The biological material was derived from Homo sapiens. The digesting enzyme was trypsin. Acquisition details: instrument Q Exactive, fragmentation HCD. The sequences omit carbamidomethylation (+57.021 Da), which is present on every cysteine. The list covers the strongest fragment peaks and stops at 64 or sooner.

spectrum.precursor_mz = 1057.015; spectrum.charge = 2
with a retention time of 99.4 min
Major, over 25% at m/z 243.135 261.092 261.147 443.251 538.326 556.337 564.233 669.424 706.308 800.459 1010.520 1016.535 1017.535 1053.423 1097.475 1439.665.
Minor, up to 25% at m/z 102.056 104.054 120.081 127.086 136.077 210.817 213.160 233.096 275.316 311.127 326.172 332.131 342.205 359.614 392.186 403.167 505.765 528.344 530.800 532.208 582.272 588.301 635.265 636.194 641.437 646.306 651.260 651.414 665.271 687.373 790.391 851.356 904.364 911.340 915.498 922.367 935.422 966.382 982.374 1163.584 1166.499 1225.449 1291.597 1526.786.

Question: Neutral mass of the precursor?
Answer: 2112.015 Da = 2 × (m/z − 1.00728).

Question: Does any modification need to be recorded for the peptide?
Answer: No, nothing to report.

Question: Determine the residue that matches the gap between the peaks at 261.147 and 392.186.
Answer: The observed gap, 131.039, agrees with the residue mass of methionine (M), 131.040.

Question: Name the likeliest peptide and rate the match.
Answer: VIETLLMDTPSSYEAAMEL
Probability: 99%

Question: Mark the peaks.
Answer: 102.056 imm(E) | 104.054 imm(M) | 136.077 imm(Y) | 213.160 b2 | 233.096 int ME-CO | 243.135 y2-H2O | 261.092 int ME | 261.147 y2 | 332.131 int AME | 342.205 b3 | 392.186 y3 | 403.167 int EAAM | 443.251 b4 | 528.344 a5 | 538.326 b5-H2O | 556.337 b5 | 564.233 int PSSYE | 635.265 int PSSYEA | 651.414 b6-H2O | 669.424 b6 | 800.459 b7 | 915.498 b8 | 1016.535 b9 | 1017.535 b9 M+1 | 1097.475 y10

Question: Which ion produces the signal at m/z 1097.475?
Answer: Assignment for m/z 1097.475: y10, i.e. the last 10 residues (PSSYEAAMEL), charge 1+.

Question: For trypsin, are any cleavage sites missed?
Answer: No, none.

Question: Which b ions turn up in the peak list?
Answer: b2, b3, b4, b5, b6, b7, b8 and b9.

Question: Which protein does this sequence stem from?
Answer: Uteroglobin (SCGB1A1, P11684), residues 30 to 48.